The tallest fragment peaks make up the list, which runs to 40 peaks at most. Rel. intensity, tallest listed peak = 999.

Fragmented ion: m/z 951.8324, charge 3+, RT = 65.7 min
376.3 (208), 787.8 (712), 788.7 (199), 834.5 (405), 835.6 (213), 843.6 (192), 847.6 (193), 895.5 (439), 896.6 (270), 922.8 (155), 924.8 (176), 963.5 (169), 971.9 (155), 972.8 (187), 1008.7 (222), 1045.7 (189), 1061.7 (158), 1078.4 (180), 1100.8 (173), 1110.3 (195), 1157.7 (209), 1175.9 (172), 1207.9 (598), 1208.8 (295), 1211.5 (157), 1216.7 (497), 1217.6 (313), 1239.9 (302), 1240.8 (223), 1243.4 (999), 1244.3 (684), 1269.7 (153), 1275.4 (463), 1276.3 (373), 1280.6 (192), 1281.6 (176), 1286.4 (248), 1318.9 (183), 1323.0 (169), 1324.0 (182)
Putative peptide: (itraq8)-ATLQEVVGLRSDM(ox)AVEAGAPYAER (0.90)
Modifications: an iTRAQ 8-plex tag on the N-terminus and oxidation on M13
Precursor mass error: +3.8 ppm
Share of listed intensity explained: 26%
Cleavages seen: 7 of 23
Stretches of unproven order: T2-E5, G8-D12, M13-V15, A17-A19, P20-R24
Fragment matches:
b12++ 787.8
y8 834.5
y23++ 1239.9
y8 M+1 835.6
b1 376.3
b19++ 1110.3
b5 847.6
y12 1280.6
b7 1045.7
y12 M+1 1281.6
y9 963.5

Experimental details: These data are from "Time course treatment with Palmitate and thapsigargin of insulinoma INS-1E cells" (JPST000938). This one is from Rattus rattus. The sample: material: INS-1E insulinoma cells; strain: INS-1E. Digest: trypsin. Instrument = LTQ Orbitrap Velos; fragmentation = CID. The fragment scans are low resolution (about ±0.5 m/z).